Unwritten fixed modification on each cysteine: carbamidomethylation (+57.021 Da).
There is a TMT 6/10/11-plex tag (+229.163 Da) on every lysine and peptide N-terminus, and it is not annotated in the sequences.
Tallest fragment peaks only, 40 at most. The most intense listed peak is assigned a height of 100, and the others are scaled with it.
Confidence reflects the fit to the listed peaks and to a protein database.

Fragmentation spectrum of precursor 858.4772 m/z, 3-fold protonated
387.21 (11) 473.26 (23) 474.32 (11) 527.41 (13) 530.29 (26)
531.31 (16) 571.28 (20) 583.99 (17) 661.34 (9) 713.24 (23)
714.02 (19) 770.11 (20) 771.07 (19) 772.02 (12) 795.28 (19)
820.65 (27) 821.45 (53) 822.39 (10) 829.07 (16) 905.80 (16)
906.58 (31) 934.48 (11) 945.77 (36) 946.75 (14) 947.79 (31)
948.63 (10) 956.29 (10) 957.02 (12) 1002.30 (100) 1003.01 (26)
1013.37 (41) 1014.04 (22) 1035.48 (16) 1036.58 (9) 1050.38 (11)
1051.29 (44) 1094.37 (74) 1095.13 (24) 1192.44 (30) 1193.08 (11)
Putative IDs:
- WLPAGDALLQMITIHLPSPVTA, 0.90
Modified residues: only the fixed ones | Formula: C117[13C]4H194N27[15N]O31S | Cleavages seen: 7 of 21 | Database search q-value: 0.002 | Organism: Rattus norvegicus | Precursor neutral mass: 2572.410 Da | Termini: one end was not made by the enzyme
Annotation:
b16²⁺	1002.30
b18²⁺	1094.37
y8	821.45
b15²⁺	945.77
b20²⁺	1192.44
b13²⁺	820.65
b12²⁺	770.11
y6	571.28
y10	1035.48
y9	934.48
y4	387.21
y8 isotope	822.39
y10 isotope	1036.58

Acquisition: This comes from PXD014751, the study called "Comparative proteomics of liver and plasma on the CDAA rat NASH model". Organism(s): Rattus norvegicus. Recorded for this sample: strain: Han Wistar (RjHan:WI); time: 12 weeks on diet; diet: CDAA and CSAA animals mixed in one TMT plex. Digestion protease: trypsin. Run on Orbitrap Fusion Lumos, fragmented with CID. Low-resolution MS/MS; allow 0.5 m/z on fragment masses.